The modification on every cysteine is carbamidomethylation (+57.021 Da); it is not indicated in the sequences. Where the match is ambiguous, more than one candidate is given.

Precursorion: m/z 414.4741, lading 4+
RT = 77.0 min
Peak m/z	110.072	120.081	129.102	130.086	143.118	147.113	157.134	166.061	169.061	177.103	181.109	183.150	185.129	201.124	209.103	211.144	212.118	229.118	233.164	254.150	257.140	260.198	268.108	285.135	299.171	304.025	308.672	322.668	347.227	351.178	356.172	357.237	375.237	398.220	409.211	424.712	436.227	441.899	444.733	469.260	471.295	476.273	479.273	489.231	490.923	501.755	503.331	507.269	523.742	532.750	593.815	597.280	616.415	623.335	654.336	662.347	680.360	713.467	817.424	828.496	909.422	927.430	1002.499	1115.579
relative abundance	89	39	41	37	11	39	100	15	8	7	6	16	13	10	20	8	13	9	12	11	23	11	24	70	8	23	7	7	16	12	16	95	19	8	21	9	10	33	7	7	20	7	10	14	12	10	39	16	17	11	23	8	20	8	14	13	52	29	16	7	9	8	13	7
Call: AIFHALNAHGFESLK
Match probability: 99%
Modified residues: none
Theoretical neutral mass: 1653.8627 Da
Mass error: +2.8 ppm
Backbone bonds with an ion: 13 of 14
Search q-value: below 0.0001
Order taken from the database: A1-I2
Fragment annotation: 147.113 = y1, 260.198 = y2, 347.227 = y3, 476.273 = y4, 623.335 = y5, 680.360 = y6, 817.424 = y7, 409.211 = y7^2, 444.733 = y8^2, 1002.499 = y9, 501.755 = y9^2, 1115.579 = y10, 593.815 = y11^2, 662.347 = y12^2, 441.899 = y12^3, 490.923 = y13^3, 185.129 = b2, 469.260 = b4, 129.102 = y1-18, 130.086 = y1-17, 436.227 = y8-17^2, 157.134 = a2, 181.109 = internal HA-28, 201.124 = internal SL, 209.103 = internal HA, 257.140 = internal FH-28, 285.135 = internal FH, 299.171 = internal ALN, 356.172 = internal FHA, 398.220 = internal IFH, 110.072 = immonium H, 120.081 = immonium F
Likely interfering peptide: EGIIDPLKVTR [z=3] - 375.237 = y3, 503.331 = y4, 616.415 = y5, 713.467 = y6, 828.496 = y7

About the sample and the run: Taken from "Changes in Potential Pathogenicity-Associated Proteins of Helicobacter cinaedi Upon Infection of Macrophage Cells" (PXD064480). The sample comes from Helicobacter cinaedi CCUG 18818 = ATCC BAA-847. Proteome of Helicobacter cinaedi strain BAA-847 was profiled under standard culture conditions and after 24 h infection of M1-type macrophages derived from donor blood, to find proteins linked to pathogenicity and foam cell formation. Digestion: trypsin. Instrument for these spectra: Q Exactive HF.